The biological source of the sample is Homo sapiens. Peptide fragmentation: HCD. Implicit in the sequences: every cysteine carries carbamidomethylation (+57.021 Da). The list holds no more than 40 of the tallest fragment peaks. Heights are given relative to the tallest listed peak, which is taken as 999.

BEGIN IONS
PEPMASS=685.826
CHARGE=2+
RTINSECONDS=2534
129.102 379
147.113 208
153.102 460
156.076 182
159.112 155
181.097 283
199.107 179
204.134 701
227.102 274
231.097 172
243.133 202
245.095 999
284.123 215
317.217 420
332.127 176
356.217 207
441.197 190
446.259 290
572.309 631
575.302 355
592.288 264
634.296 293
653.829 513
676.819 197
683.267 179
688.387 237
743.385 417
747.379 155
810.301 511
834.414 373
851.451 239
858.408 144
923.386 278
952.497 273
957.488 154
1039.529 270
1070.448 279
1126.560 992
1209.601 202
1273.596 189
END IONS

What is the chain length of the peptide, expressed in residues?
12 residues in total.

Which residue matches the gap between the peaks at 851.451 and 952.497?
The match is threonine (T): gap 101.046, residue mass 101.048.

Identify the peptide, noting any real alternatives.
PM[+15.9949]SSTYIEELGK
Conf.: 99%

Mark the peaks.
y(1) = 147.113 | y(2) = 204.134 | y(3) = 317.217 | y(4) = 446.259 | y(5) = 575.302 | y(6) = 688.387 | y(7) = 851.451 | y(8) = 952.497 | y(9) = 1039.529 | y(10) = 1126.560 | y(11) = 1273.596 | b(2) = 245.095 | b(3) = 332.127 | b(6) = 683.267 | y(1)-H2O = 129.102 | y(11)-CH4SO = 1209.601 | b(2)-CH4SO = 181.097 | precursor-CH4SO 2+ = 653.829 | precursor-H2O 2+ = 676.819 | internal IE = 243.133

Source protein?
Calpastatin (CAST, P20810), residues 185 to 196.

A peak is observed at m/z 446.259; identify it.
The peak at m/z 446.259 is the ion y(4), which here means the last 4 residues (ELGK), charge 1+.

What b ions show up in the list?
b2, b3 and b6.